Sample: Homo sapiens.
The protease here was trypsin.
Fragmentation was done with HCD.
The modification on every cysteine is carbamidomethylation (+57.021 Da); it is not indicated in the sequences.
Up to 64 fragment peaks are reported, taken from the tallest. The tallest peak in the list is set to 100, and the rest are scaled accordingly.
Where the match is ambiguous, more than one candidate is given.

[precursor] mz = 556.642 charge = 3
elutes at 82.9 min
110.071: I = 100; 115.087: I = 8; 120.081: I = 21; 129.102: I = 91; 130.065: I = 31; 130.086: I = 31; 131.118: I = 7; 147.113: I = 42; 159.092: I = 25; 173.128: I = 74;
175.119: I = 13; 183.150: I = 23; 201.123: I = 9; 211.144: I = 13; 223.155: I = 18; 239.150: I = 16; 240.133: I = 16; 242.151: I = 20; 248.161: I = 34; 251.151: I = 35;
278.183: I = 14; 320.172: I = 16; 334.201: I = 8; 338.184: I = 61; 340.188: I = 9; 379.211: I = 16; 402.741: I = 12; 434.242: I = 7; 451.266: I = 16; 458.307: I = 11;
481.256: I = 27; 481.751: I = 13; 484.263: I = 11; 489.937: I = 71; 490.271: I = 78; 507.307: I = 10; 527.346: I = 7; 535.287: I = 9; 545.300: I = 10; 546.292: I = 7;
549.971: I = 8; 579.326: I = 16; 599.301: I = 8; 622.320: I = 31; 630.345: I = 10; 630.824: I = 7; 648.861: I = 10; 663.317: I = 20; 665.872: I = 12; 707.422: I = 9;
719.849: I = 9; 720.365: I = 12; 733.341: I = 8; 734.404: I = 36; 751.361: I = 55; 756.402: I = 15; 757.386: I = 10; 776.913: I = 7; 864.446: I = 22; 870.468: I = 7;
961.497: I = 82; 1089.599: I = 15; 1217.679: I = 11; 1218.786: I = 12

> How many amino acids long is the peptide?
Number of residues: 14.

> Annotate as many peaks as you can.
m/z 147.113: y1 +K
m/z 248.161: y2 +T
m/z 434.242: y3 +W
m/z 535.287: y4 +T
m/z 622.320: y5 +S
m/z 751.361: y6 +E
m/z 864.446: y7 +L
m/z 961.497: y8 +P
m/z 481.256: y8(2+)
m/z 1089.599: y9 +K
m/z 545.300: y9(2+)
m/z 665.872: y11(2+) +LQ
m/z 734.404: y12(2+) +H
m/z 489.937: y12(3+)
m/z 201.123: b2 +SL
m/z 338.184: b3 +H
m/z 451.266: b4 +L
m/z 579.326: b5 +Q
m/z 707.422: b6 +K
m/z 402.741: b7(2+) +P
m/z 129.102: y1-H2O
m/z 130.086: y1-NH3
m/z 320.172: b3-H2O
m/z 173.128: a2
m/z 183.150: int PL-CO
m/z 211.144: int PL
m/z 223.155: int LH-CO
m/z 242.151: int LQ
m/z 251.151: int LH
m/z 340.188: int PLE
m/z 379.211: int HLQ
m/z 507.307: int HLQK
m/z 110.071: imm. H
m/z 159.092: imm. W
m/z 490.271: y12(3+) iso1

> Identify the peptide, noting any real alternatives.
SLHLQKPLESTWTK
Conf.: 0.99